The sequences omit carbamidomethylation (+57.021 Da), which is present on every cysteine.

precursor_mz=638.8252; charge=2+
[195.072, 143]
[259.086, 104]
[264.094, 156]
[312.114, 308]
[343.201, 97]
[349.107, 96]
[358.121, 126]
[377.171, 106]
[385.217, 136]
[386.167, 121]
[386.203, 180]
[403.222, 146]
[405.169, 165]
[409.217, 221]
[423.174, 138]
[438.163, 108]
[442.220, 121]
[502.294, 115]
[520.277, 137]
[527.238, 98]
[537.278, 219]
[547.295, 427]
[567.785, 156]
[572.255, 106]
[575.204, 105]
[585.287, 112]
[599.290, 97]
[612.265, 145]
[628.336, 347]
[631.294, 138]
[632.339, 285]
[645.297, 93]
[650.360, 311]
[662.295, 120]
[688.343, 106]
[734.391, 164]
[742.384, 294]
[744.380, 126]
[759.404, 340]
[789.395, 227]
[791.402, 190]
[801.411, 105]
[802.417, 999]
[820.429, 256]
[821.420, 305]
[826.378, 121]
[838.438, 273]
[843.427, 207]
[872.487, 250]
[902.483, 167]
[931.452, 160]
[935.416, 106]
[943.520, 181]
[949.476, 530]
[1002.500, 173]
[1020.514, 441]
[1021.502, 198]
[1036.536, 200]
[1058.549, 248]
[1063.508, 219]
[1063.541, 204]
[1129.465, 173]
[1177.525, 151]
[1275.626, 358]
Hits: {"FADAIQEVQQK": 0.99}
Mods: none | Formula: C56H89N15O19 | Share of listed intensity explained: 17% | Bonds covered: 7 of 10 | From protein: Dynein regulatory complex subunit 4 (Gas8, Q60779) | Location: 349-359 | Species: Mus musculus | Precursor neutral mass: 1275.636 Da
Fragment assignments: {"385.217": "y3-18", "386.203": "y3-17", "403.222": "y3", "405.169": "b4", "502.294": "y4", "742.384": "y6-17", "759.404": "y6", "872.487": "y7", "943.520": "y8", "1002.500": "b9", "1058.549": "y9"}

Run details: Origin (species): Mus musculus. Experimental condition: material: sperm from caudal epididymis; time: 8 weeks old; multiplexed genotypes: Tmem232 knockout and wild type. The sample was digested using trypsin. Acquisition was done on timsTOF Pro. Fragment m/z values are singly charged equivalents where a charge could be assigned, and as recorded otherwise.